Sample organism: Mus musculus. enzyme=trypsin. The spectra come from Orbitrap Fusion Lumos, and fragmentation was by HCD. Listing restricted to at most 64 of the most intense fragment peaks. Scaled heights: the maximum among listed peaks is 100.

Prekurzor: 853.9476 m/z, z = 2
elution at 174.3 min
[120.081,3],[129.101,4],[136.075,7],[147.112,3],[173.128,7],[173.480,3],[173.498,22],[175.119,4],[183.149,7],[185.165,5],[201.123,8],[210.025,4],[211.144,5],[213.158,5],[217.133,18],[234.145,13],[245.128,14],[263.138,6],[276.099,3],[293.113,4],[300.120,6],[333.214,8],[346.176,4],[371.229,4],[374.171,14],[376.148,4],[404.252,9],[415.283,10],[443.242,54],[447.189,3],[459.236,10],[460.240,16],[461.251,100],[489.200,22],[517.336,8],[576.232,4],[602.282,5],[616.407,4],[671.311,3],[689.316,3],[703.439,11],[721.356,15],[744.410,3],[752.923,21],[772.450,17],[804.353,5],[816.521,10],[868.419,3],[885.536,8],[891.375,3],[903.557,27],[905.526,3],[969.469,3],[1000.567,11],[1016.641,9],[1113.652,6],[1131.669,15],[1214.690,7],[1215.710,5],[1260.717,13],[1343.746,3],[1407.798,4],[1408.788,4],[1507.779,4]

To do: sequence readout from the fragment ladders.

The 2+ precursor ion, m/z 853.9476, has neutral mass 1705.881 Da.

The y-ion series, read from the C-terminus, with a start of 19.018 (water plus a proton):
y1 147.112: +128.094 = K
y2 234.145: +87.033 = S
y3 333.214: +99.069 = V
y4 404.252: +71.038 = A
y5 517.336: +113.084 = L/I
y6 616.407: +99.071 = V
y7 703.439: +87.032 = S
y8 816.521: +113.082 = L/I
y9 903.557: +87.036 = S
y10 1016.641: +113.084 = L/I
y11 1131.669: +115.028 = D
y12 1260.717: +129.048 = E
Remainder from the last y ion to MH+: 446.17 = an open gap

For the b series, read from the N-terminus and start from a proton (1.007):
b 300.120: +299.113 = an open gap
b 447.189: +147.069 = F
b 576.232: +129.043 = E
b 804.353: +228.121 = a gap (could be D + L/I, or E + V, in either order)
b 891.375: +87.022 = S

Result: <299.113>FEDLSLSVLAVSK, incomplete where a mass is shown. Leu and Ile weigh the same, so both are written L.

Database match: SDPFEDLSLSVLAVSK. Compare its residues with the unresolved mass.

299.113: SDP, 299.112 by calculation
Calculated mass 1705.877 Da; observed 1705.881 Da.

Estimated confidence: 0.99
Interpreted peaks: {"immonium F": 120.08, "y1-H2O": 129.10, "y1": 147.11, "y2": 234.15, "b3": 300.12, "y3": 333.21, "int. SVLA": 371.23, "int. PFE": 374.17, "y4": 404.25, "b4": 447.19, "int. DPFE": 489.20, "y5": 517.34, "b5": 576.23, "int. PFEDL": 602.28, "y6": 616.41, "int. PFEDLS": 689.32, "y7": 703.44, "y14-NH3 2+": 744.41, "y14 2+": 752.92, "b7": 804.35, "y8": 816.52, "y9-H2O": 885.54, "b8": 891.38, "y9": 903.56, "y10": 1016.64, "y11-H2O": 1113.65, "y11": 1131.67, "y12": 1260.72}
Another precursor seems to contribute: TVYETLDIGWQLLR, 2+, precursor 853.96. Ions: y1 175.12, b2 201.12, y6 772.45, y8 1000.57, y10 1214.69, y11 1343.75